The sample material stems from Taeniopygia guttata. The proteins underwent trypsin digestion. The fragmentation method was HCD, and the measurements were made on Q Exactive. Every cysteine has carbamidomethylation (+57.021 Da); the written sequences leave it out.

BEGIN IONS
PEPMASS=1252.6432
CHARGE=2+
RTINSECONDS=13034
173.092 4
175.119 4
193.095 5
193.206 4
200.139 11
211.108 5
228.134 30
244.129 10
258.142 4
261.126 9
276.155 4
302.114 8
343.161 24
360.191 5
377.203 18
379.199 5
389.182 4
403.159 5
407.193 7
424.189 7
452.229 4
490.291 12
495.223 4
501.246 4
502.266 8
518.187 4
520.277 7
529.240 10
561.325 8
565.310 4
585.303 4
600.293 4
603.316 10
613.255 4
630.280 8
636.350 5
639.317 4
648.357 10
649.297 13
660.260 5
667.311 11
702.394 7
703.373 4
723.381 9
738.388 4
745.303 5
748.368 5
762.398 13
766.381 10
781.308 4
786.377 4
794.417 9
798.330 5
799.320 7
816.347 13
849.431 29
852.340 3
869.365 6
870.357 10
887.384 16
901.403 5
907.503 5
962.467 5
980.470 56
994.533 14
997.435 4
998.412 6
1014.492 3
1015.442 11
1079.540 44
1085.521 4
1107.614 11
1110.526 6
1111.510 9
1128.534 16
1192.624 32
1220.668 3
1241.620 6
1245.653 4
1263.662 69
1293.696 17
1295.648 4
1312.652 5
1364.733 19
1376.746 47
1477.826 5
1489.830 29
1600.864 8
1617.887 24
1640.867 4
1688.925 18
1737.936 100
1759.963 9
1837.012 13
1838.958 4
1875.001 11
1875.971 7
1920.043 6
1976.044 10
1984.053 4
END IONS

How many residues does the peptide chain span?
It contains 23 residues.

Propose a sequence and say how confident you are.
NLDWTDAAQLIALVMSNSALTEK, probability 99%

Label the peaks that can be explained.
{"200.139": "a2", "211.108": "b2-NH3", "228.134": "b2", "258.142": "y2-H2O", "276.155": "y2", "302.114": "int(DW)", "343.161": "b3", "377.203": "y3", "403.159": "int(DWT)", "490.291": "y4", "501.246": "a4", "518.187": "int(DWTD)", "529.240": "b4", "561.325": "y5", "648.357": "y6", "762.398": "y7", "799.320": "b7-NH3", "816.347": "b7", "849.431": "y8", "870.357": "b8-NH3", "887.384": "b8", "962.467": "y9-H2O", "980.470": "y9", "997.435": "b9-H2O", "1015.442": "b9", "1079.540": "y10", "1110.526": "b10-H2O", "1111.510": "b10-NH3", "1128.534": "b10", "1192.624": "y11", "1241.620": "b11", "1245.653": "y12-H2O", "1263.662": "y12", "1312.652": "b12", "1376.746": "y13", "1489.830": "y14", "1600.864": "y15-NH3", "1617.887": "y15", "1688.925": "y16", "1759.963": "y17", "1875.001": "y18", "1976.044": "y19"}

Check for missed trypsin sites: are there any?
No.

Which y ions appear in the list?
y2, y3, y4, y5, y6, y7, y8, y9, y10, y11, y12, y13, y14, y15, y16, y17, y18 and y19.

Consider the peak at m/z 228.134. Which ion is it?
At m/z 228.134 the ion is b2, which denotes the first 2 residues (NL), charge 1+.